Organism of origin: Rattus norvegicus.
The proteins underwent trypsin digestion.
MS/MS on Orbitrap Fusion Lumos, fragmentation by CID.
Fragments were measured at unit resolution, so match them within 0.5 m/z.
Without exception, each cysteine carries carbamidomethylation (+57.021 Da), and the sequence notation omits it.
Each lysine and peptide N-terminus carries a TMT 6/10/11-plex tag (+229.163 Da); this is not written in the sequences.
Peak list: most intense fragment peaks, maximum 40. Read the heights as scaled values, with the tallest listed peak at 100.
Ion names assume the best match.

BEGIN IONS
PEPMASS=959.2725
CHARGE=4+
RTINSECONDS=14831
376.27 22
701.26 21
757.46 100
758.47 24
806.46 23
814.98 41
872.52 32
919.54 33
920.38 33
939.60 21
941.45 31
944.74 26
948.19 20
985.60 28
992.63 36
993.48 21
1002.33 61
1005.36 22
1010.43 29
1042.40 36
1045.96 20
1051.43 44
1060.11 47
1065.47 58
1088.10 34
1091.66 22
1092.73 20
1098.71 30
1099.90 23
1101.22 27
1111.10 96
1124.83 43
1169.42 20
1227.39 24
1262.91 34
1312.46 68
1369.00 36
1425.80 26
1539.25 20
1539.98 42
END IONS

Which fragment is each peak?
{"376.27": "y1", "757.46": "y4", "872.52": "y5", "985.60": "y6", "1098.71": "y7", "1045.96": "y13^2", "814.98": "y16^3", "948.19": "y20^3", "1010.43": "y21^3", "806.46": "b5", "992.63": "b6", "1091.66": "b7", "1051.43": "b14^2", "1124.83": "b15^2", "1262.91": "b17^2", "1312.46": "b18^2", "1369.00": "b19^2", "1539.25": "b22^2", "1169.42": "y15-18^2 or y25^3", "758.47": "y4 isotope", "993.48": "b6 isotope", "1099.90": "y7 isotope"}

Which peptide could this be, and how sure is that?
VLNSYWVGEDSTYKFFEVILIDPFHK
Conf.: almost certain, 99%

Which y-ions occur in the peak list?
y1, y4, y5, y6, y7, y13, y16, y20 and y21.

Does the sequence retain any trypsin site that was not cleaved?
Yes: after K14 (1 in all).

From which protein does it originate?
Large ribosomal subunit protein eL15 (Rpl15, P61314), residues 115 to 140 (shared; other genes: 1).